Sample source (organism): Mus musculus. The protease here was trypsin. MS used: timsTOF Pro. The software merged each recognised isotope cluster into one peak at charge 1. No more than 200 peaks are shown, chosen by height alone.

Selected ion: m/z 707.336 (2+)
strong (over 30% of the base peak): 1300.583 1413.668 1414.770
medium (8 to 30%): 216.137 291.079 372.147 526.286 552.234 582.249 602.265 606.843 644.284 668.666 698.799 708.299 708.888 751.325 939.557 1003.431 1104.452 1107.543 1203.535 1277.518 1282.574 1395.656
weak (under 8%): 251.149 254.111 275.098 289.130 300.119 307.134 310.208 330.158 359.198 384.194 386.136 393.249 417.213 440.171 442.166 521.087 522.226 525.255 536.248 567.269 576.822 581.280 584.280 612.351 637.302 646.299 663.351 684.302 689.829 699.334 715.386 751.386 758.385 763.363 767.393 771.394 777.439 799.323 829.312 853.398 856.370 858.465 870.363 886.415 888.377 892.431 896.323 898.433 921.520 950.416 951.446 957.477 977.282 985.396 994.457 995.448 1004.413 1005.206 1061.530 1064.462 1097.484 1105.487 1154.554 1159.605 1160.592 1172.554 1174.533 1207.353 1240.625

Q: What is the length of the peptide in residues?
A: It has 12 residues.

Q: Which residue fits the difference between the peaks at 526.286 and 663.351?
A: The distance between the peaks is 137.065, which fits the residue mass of histidine (H), 137.059.

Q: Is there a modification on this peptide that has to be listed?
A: Yes. To report: carbamidomethylation on C11.

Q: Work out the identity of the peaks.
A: 751.325 y6, 888.377 y7, 1003.431 y8, 1104.452 y9, 1203.535 y10, 602.265 y10++, 1300.583 y11, 310.208 b3, 526.286 b5, 663.351 b6, 1107.543 b10, 289.130 y2-H2O, 646.299 y5-H2O, 870.363 y7-H2O, 985.396 y8-H2O, 1282.574 y11-H2O, 393.249 b4-H2O, 1413.668 precursor

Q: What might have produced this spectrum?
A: LPVTDHSLEDC[Carbamidomethyl]K (prob. 0.99)

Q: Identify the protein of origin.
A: Lysophosphatidylcholine acyltransferase 2B (Lpcat2b, Q9D5U0), residues 312 to 323.

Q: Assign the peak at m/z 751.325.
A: m/z 751.325, ion y6, the last 6 residues (SLEDCK), charge 1+.